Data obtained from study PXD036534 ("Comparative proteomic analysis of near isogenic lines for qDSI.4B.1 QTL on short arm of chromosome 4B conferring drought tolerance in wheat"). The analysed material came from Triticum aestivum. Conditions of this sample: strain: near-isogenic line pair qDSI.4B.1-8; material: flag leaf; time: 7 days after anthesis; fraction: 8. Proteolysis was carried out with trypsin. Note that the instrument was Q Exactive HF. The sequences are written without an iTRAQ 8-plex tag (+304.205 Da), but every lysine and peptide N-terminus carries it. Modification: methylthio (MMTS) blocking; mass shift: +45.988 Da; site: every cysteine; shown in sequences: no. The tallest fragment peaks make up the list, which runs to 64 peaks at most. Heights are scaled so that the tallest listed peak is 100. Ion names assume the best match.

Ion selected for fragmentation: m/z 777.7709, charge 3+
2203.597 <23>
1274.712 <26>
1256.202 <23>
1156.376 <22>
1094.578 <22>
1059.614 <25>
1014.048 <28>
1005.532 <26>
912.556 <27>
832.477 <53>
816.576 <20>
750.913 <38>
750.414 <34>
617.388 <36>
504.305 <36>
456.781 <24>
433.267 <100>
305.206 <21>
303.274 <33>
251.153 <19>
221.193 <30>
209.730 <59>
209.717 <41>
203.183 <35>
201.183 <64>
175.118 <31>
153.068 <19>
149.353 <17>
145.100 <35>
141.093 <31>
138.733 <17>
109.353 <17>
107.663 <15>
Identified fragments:
* 175.118 = y_1
* 912.556 = y_5
* 456.781 = y_5(2+)
* 1059.614 = y_6
* 1274.712 = y_8
* 750.414 = y_10(2+)
* 433.267 = b_1
* 504.305 = b_2
* 617.388 = b_3
* 832.477 = b_5
* 750.913 = y_10(2+) isotope
Sequence: QAITNPQNTFFGTKR, secure
Modified residues: only the fixed ones; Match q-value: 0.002; Observed mass: 2330.291 Da; Residues whose order the peaks leave open: T4-N5, P6-Q7, N8-T9, F11-K14